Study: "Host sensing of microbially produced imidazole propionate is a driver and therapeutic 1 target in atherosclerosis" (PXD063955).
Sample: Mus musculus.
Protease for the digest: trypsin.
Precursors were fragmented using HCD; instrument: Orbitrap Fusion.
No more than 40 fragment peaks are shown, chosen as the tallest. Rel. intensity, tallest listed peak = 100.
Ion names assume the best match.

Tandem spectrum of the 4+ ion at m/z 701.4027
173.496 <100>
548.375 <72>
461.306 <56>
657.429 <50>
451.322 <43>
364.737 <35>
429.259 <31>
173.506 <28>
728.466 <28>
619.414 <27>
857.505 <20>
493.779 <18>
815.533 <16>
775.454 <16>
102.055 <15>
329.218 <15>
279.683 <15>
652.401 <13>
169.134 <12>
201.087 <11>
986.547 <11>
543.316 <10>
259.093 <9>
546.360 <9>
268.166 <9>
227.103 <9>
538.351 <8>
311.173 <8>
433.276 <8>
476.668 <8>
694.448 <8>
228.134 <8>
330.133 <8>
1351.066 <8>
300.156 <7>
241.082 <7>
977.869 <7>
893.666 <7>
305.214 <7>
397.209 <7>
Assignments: 451.322 (y1), 548.375 (y2), 619.414 (y3), 815.533 (y5), 461.306 (b2), 657.429 (b4), 728.466 (b5), 857.505 (b6), 986.547 (b7), 201.087 (internal-AE), 228.134 (internal-LN), 241.082 (internal-EE-H2O), 259.093 (internal-EE), 268.166 (internal-PVA), 300.156 (internal-VAE), 311.173 (internal-NPV), 330.133 (internal-AEE), 397.209 (internal-PVAE), 102.055 (E immonium), 305.214 (cleaved tag)
Candidate: (+304.21)-GVPVAEEVSALFAGELNPVAPK(+304.21) [fairly confident]
Modifications: a TMTpro tag on the N-terminus and a TMTpro tag on K22; Molecular formula: C116[13C]14H210N26[15N]4O37; Calculated monoisotopic mass: 2801.5824 Da; Error: -0.3 ppm; Intensity explained: 54%; Bond coverage: 9 of 21; Protein: AP-3 complex subunit delta-1 (Ap3d1, O54774); Position in protein: 589-610; Species: Mus musculus; Neutral mass: 2801.582 Da; Residues whose order the peaks leave open: G1-V2, P3-V4, V8-N17, P18-V19